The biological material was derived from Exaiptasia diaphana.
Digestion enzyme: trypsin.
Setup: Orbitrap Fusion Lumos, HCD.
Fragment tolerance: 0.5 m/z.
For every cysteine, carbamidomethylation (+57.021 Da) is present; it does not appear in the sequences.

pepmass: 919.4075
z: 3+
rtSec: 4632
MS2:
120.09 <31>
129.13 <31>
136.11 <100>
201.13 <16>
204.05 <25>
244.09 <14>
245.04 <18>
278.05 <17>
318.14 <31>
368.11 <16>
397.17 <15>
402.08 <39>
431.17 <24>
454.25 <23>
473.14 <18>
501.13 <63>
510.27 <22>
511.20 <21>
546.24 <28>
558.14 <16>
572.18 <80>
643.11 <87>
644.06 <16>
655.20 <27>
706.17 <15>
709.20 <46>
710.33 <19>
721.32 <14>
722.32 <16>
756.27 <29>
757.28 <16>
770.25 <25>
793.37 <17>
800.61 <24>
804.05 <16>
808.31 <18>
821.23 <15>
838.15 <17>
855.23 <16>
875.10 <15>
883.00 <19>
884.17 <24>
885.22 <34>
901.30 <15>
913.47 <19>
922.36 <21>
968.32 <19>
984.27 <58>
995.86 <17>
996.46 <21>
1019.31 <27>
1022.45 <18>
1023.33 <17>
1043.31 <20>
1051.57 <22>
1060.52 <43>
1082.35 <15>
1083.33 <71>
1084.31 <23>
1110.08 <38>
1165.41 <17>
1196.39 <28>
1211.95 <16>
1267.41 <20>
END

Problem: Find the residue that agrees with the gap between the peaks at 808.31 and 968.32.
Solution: Gap: 160.01 | Match: cysteine (C) with carbamidomethylation | Residue mass: 160.03

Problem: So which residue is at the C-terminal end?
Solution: Lysine [K].

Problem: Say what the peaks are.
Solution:
204.05,y2
318.14,y3
431.17,y4
546.24,y5
709.20,y6
808.31,y7
968.32,y8
1083.33,y9
800.61,y14++
572.18,y15+++
922.36,y16++
995.86,y17++
1060.52,y18++
1110.08,y19++
1211.95,y21++
129.13,y1-H2O
120.09,imm(F)
136.11,imm(Y)
710.33,y6 isotope
1084.31,y9 isotope

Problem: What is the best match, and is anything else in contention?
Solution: LGYGFVEFEDSKDADDCVYDLNGK
How sure: high, 99%
Alternatives: none

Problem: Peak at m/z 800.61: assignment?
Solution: The peak at m/z 800.61 is the ion y14++, which here means the last 14 residues (SKDADDCVYDLNGK), charge 2+.

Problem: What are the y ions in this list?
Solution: y2, y3, y4, y5, y6, y7, y8, y9, y14, y15, y16, y17, y18, y19 and y21.

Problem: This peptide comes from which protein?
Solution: RRM domain-containing protein (A0A913XGF3), residues 39 to 62.

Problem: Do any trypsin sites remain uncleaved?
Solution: n = 1; after K12.